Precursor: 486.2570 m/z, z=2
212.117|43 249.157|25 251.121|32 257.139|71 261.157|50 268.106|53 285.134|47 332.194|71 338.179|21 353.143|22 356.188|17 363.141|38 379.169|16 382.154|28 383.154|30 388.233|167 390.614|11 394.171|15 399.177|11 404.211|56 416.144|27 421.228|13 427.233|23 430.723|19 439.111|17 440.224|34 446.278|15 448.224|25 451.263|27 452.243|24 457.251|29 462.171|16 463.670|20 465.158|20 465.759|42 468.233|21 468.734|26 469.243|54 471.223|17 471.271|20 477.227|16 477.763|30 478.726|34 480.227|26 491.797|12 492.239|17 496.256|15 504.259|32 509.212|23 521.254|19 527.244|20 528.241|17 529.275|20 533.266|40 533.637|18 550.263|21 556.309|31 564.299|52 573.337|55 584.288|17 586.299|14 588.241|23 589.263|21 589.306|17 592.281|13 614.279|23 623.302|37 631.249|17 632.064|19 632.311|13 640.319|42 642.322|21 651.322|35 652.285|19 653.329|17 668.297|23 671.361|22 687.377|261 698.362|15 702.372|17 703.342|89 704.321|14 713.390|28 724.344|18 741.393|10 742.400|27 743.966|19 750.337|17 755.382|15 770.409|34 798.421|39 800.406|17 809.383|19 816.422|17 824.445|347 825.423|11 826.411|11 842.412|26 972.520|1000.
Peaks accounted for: 257.139 -> a_2; 261.157 -> y_3; 285.134 -> b_2; 332.194 -> y_4; 356.188 -> b_6++; 382.154 -> b_3-NH3; 399.177 -> b_3; 404.211 -> y_8-NH3++; 427.233 -> internal NQIA; 527.244 -> b_4; 556.309 -> y_6-NH3; 573.337 -> y_6; 623.302 -> b_5-NH3; 640.319 -> b_5; 687.377 -> y_7; 824.445 -> y_8
Peptide: FHNQIAGGK
Posterior probability: 0.99
Alternative assignments: none
PTMs: none; Error: +1.0 ppm; Bond coverage: 6 of 8

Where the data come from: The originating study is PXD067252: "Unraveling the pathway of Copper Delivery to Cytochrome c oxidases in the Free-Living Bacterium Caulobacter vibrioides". Origin (species): Caulobacter vibrioides NA1000. Conditions of this sample: strain: NA1000; material: whole cells. Proteins were proteolysed with trypsin. Acquired on timsTOF Pro.